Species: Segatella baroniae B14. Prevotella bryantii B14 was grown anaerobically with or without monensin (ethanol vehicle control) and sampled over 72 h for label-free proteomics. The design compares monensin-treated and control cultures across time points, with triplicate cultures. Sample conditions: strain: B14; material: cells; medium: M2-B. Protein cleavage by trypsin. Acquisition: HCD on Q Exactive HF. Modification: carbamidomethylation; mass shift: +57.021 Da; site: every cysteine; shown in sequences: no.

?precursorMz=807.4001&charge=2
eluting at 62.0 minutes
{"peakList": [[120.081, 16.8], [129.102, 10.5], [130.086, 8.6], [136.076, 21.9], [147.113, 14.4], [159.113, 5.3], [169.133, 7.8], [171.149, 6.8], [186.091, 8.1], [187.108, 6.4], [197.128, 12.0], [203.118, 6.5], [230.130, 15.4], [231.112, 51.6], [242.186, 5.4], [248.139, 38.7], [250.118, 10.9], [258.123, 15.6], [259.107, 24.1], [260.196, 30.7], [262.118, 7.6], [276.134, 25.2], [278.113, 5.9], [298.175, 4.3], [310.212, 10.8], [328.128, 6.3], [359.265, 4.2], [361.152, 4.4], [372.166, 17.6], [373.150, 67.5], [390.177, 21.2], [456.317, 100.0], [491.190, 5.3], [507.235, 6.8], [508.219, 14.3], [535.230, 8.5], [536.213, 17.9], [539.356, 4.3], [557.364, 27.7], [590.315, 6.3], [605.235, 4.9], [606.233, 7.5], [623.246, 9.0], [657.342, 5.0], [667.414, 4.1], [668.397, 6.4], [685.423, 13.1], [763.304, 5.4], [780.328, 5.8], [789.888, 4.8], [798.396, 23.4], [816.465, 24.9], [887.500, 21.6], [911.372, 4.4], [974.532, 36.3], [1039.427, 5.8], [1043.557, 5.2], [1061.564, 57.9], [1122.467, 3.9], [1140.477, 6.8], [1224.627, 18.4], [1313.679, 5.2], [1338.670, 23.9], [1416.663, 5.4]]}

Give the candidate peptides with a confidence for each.
QFNYSSAMQTPVLK 0.99

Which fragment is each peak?
imm(F) 120.081 | y1-H2O 129.102 | y1-NH3 130.086 | imm(Y) 136.076 | y1 147.113 | int(PV-CO) 169.133 | int(PV) 197.128 | y2-H2O 242.186 | a2 248.139 | int(NY-CO) 250.118 | b2-H2O 258.123 | b2-NH3 259.107 | y2 260.196 | int(FN) 262.118 | b2 276.134 | int(NY) 278.113 | int(TPV) 298.175 | int(PVL) 310.212 | y3 359.265 | int(MQT) 361.152 | b3-H2O 372.166 | b3-NH3 373.150 | b3 390.177 | y4 456.317 | b4-H2O 535.230 | b4-NH3 536.213 | y5-H2O 539.356 | y5 557.364 | b5-NH3 623.246 | y6-H2O 667.414 | y6-NH3 668.397 | y6 685.423 | b7-H2O 780.328 | p-H2O++ 798.396 | y7 816.465 | y8 887.500 | b8-H2O 911.372 | y9 974.532 | b9-H2O 1039.427 | y10-H2O 1043.557 | y10 1061.564 | b10-H2O 1140.477 | y11 1224.627 | y12 1338.670

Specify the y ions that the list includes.
y1, y2, y3, y4, y5, y6, y7, y8, y9, y10, y11 and y12.

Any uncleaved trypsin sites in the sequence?
No, none.

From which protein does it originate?
Large ribosomal subunit protein uL5 (rplE, D8E049), residues 21 to 34.